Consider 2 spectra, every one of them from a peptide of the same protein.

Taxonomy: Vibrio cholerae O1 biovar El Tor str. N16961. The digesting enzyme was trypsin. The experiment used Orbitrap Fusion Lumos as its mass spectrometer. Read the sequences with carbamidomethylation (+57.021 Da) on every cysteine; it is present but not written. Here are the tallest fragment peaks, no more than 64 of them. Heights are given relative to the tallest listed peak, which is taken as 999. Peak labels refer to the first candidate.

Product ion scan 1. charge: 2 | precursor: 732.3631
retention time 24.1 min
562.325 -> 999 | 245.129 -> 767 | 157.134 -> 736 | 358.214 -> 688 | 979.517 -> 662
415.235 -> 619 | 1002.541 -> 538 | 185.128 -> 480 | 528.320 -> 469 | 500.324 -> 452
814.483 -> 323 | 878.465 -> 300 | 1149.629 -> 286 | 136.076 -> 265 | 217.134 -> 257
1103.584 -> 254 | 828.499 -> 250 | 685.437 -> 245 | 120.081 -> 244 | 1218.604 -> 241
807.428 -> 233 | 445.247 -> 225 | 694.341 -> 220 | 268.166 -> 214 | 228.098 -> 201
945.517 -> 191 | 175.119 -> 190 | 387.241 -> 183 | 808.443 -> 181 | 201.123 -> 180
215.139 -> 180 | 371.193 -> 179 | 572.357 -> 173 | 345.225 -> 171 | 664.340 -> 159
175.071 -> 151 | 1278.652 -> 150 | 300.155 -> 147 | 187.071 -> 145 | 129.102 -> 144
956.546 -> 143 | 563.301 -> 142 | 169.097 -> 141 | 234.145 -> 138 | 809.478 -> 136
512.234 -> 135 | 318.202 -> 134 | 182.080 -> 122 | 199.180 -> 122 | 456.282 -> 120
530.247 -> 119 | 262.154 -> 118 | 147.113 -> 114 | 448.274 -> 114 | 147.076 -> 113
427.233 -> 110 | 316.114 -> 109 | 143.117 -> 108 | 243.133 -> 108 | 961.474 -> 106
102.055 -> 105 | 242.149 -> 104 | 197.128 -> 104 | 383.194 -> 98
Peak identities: 175.119 is y1 +R, 345.225 is y3 +GI, 572.357 is y5 +NI, 685.437 is y6 +L, 814.483 is y7 +E, 945.517 is y8 +M, 1002.541 is y9 +G, 1103.584 is y10 +T, 1218.604 is y11 +D, 175.071 is b2 +SS, 228.098 is b3-18, 147.076 is a2, 102.055 is imm E
Possible peptides: {"SSADTGMELNIGIR": 0.99}

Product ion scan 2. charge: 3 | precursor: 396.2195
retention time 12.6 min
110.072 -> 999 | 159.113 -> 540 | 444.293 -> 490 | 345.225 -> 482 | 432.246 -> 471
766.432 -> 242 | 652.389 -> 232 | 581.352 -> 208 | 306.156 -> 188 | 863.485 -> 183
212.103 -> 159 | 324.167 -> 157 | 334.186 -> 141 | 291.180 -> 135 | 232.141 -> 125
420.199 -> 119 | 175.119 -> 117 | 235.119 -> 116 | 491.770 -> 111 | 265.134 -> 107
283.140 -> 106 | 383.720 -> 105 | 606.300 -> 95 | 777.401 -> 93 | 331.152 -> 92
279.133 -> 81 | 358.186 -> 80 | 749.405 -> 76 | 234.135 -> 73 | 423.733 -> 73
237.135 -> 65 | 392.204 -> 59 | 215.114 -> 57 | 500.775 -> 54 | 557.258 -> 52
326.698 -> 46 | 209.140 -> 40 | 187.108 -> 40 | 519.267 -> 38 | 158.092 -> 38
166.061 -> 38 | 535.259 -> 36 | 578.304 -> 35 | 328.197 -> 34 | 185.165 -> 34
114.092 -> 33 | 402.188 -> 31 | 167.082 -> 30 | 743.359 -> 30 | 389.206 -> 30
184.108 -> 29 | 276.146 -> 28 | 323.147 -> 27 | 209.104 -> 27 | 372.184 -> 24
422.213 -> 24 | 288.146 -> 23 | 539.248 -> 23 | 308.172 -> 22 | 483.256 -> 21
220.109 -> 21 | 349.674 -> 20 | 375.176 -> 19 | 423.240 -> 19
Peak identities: 175.119 is y1 +R, 232.141 is y2 +G, 345.225 is y3 +I, 444.293 is y4 +V, 581.352 is y5 +H, 291.180 is y5^2+, 652.389 is y6 +A, 326.698 is y6^2+, 766.432 is y7 +N, 383.720 is y7^2+, 863.485 is y8 +P, 432.246 is y8^2+, 500.775 is y9^2+ +H, 334.186 is y9^3+, 187.108 is b2 +SV, 324.167 is b3 +H, 535.259 is b5 +PN, 606.300 is b6 +A, 743.359 is b7 +H, 372.184 is b7^2+, 158.092 is y1-17, 215.114 is y2-17, 328.197 is y3-17, 749.405 is y7-17, 423.733 is y8-17^2+, 306.156 is b3-18, 159.113 is a2, 578.304 is a6, 184.108 is int PN-28, 209.104 is int AH, 209.140 is int VH-28, 212.103 is int PN, 235.119 is int HP, 237.135 is int VH, 283.140 is int PNA, 308.172 is int AHV, 323.147 is int NAH, 420.199 is int HPNA, 422.213 is int NAHV, 519.267 is int PNAHV, 110.072 is imm H
Possible peptides: {"SVHPNAHVIGR": 0.99}

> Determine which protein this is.
Outer membrane protein beta-barrel domain-containing protein (VC_1154, Q9KSV2).

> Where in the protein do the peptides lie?
SVHPNAHVIGR (55-65), SSADTGMELNIGIR (107-120).

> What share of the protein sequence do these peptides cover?
A total of 25 of 182 residues (14%).